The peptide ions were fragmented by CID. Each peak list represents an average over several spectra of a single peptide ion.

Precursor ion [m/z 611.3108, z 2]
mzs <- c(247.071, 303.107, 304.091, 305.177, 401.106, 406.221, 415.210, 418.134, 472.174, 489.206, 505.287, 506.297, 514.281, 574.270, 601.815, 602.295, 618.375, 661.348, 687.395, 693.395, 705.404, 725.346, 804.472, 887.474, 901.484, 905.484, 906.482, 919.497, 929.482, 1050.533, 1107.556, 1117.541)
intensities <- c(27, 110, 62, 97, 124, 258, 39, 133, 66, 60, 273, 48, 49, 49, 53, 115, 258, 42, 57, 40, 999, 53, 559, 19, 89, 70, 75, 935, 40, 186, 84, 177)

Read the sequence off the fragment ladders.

The precursor m/z of 611.3108 at charge 2+ translates to a neutral mass of 1220.607 Da.

y series, C-terminal residue first, counted from water plus a proton (19.018):
y? 305.177: +286.159 = a gap of unknown composition
y? 406.221: +101.044 = T
y? 505.287: +99.066 = V
y? 618.375: +113.088 = L/I
y? 705.404: +87.029 = S
y? 804.472: +99.068 = V
y? 919.497: +115.025 = D
y? 1050.533: +131.036 = M
y? 1107.556: +57.023 = G
MH+ - last y ion: 114.06 = N

Series: b; read from: N-terminus; start: a proton (1.007):
b? 303.107: +302.100 = a gap of unknown composition
b? 418.134: +115.027 = D

These singly charged ions give only part of the sequence: NGMDVSLVT(286.159 Da). L = Leu or Ile.

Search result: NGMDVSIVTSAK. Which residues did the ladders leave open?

The gap of 286.159 is SAK, calculated 286.164.
Whole peptide: calculated 1220.607 Da, measured 1220.607.

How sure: 99%
Identified fragments: 305.18 [y3] | 406.22 [y4] | 505.29 [y5] | 618.38 [y6] | 705.40 [y7] | 804.47 [y8] | 919.50 [y9] | 1050.53 [y10] | 1107.56 [y11] | 303.11 [b3] | 418.13 [b4] | 687.40 [y7-H2O] | 901.48 [y9-H2O] | 401.11 [b4-NH3] | 602.30 [precursor-H2O++] | 247.07 [MD internal] | 304.09 [GMD internal] | 415.21 [DVSI internal] | 506.30 [y5 isotope]